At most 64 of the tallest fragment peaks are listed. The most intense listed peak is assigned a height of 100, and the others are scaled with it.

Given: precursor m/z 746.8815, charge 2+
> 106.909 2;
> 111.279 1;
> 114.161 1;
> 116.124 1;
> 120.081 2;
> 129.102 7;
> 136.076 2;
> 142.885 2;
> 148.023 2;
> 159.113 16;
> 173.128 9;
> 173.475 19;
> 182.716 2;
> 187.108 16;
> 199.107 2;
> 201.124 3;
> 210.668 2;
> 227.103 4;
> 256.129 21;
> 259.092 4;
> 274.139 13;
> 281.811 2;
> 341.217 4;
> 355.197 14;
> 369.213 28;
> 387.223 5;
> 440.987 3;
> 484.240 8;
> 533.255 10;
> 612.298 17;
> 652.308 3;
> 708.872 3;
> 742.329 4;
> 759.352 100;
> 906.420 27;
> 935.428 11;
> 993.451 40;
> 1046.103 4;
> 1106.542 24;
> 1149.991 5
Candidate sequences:
- SVSIISFPEKEQE 0.99
Mods: none
Error: +1.8 ppm
Share of listed intensity explained: 83%
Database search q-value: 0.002
Source protein: Interferon gamma receptor 2 (IFNGR2, P38484)
Protein positions: 319-331
Taxon: Homo sapiens
Precursor neutral mass: 1491.748 Da
Peak identities:
759.352  y6
993.451  y8
369.213  b4-H2O
906.420  y7
1106.542  y9
256.129  b3-H2O
612.298  internal PEKEQ
159.113  a2
187.108  b2
355.197  internal PEK
274.139  b3
533.255  y4
173.128  internal SI-CO
484.240  internal PEKE
387.223  b4
742.329  y6-NH3
259.092  y2-NH3
227.103  internal PE
201.124  internal SI
199.107  internal PE-CO
120.081  Imm-F

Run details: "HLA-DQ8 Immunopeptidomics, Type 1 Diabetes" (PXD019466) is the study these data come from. The sample was sourced from Homo sapiens. Conditions of this sample: material: B lymphoblastoid cells (EBV-transformed), HLA-DQ8 immunopurified peptides; extract: anti-HLA-DQ immunoaffinity, acid elution. The experiment did not involve protease digestion of the sample. Data acquired on Orbitrap Fusion.